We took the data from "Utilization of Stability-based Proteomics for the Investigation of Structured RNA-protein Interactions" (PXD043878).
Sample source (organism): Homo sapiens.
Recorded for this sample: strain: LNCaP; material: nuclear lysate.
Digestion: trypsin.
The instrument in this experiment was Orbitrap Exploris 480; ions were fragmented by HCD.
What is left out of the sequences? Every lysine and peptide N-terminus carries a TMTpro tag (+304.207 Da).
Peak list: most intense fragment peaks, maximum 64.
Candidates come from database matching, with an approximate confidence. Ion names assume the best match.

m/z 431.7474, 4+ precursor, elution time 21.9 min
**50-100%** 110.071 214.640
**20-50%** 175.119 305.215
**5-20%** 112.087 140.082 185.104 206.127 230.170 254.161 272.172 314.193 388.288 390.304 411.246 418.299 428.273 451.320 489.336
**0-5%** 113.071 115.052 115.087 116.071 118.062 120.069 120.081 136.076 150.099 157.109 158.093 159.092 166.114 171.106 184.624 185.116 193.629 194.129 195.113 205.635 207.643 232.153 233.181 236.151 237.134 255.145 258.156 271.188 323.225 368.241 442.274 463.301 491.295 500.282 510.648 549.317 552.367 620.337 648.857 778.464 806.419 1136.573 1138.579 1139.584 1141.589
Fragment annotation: 175.119 = y1 +R | 166.114 = y2++ +R | 428.273 = y3 +P | 214.640 = y3++ | 491.295 = b1 +W | 620.337 = b2 +E | 648.857 = b5++ +EKD | 157.109 = y1-H2O | 158.093 = y1-NH3 | 314.193 = y2-NH3 | 411.246 = y3-NH3 | 206.127 = y3-NH3++ | 463.301 = a1 | 254.161 = internal PR | 806.419 = internal EEKD | 112.087 = Imm-R-NH3 | 159.092 = Imm-W | 305.215 = cleaved tag
Peptide call: WEEKDPRR [high]
Modified residues: only the fixed ones | Monoisotopic mass: 1722.9662 Da | Bond coverage: 5 of 7 | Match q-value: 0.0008 | Protein's organism: Homo sapiens | Measured neutral mass: 1722.960 Da | Stretches of unproven order: E3-D5